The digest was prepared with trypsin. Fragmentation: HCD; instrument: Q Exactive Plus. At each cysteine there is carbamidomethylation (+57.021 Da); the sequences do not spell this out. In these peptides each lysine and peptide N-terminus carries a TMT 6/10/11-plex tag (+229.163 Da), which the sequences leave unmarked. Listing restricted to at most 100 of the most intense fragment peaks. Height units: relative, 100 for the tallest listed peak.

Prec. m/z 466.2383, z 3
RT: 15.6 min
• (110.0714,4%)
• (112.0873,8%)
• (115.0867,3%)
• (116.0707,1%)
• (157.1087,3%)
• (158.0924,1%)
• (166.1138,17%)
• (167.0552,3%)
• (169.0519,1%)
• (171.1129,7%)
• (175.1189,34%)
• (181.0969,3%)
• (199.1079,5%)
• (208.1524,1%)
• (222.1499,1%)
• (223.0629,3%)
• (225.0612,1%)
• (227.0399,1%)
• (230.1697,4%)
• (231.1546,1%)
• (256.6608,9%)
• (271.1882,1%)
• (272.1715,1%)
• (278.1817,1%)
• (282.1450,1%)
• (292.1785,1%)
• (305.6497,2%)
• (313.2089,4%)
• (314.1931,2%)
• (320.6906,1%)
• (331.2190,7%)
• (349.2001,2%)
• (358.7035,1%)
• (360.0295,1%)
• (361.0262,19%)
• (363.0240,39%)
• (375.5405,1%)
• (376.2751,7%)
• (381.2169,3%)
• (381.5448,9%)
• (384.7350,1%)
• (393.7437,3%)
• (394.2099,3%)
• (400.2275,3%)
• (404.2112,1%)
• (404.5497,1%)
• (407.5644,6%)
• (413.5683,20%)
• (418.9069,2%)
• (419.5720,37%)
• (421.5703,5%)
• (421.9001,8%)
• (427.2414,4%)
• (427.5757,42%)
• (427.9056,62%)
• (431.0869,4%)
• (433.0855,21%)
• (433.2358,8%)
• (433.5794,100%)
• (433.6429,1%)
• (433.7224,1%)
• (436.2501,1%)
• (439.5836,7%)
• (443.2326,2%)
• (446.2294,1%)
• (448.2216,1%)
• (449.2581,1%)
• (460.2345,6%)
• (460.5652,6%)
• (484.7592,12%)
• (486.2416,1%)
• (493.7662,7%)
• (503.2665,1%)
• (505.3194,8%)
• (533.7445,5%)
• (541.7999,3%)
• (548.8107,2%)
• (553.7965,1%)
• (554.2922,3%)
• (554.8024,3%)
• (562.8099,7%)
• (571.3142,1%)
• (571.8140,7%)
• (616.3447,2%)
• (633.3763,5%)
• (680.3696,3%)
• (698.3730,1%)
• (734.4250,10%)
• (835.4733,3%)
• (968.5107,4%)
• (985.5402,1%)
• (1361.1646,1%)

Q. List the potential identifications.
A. RGS(ph)AGGVGDRR [99%]

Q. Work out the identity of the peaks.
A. 175.1189 [y1] | 331.2190 [y2] | 166.1138 [y2^2+] | 503.2665 [y4] | 394.2099 [y8^2+] | 222.1499 [b2^2+] | 305.6497 [b3^2+] | 533.7445 [b9^2+] | 157.1087 [y1-H2O] | 158.0924 [y1-NH3] | 313.2089 [y2-H2O] | 314.1931 [y2-NH3] | 486.2416 [y4-NH3] | 698.3730 [y7-H2O] | 256.6608 [b3-H3PO4^2+] | 292.1785 [b4-H3PO4^2+] | 320.6906 [b5-H3PO4^2+] | 349.2001 [b6-H3PO4^2+] | 427.2414 [b8-H3PO4^2+] | 968.5107 [b9-H3PO4] | 484.7592 [b9-H3PO4^2+] | 562.8099 [b10-H3PO4^2+] | 433.5794 [p-H3PO4^3+] | 460.2345 [p-H2O^3+] | 460.5652 [p-NH3^3+] | 112.0873 [imm R-NH3] | 230.1697 [whole tag]

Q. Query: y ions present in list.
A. y1, y2, y4 and y8.

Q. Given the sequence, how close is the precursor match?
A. The error is -0.3 ppm, given a calculated m/z of 466.2384.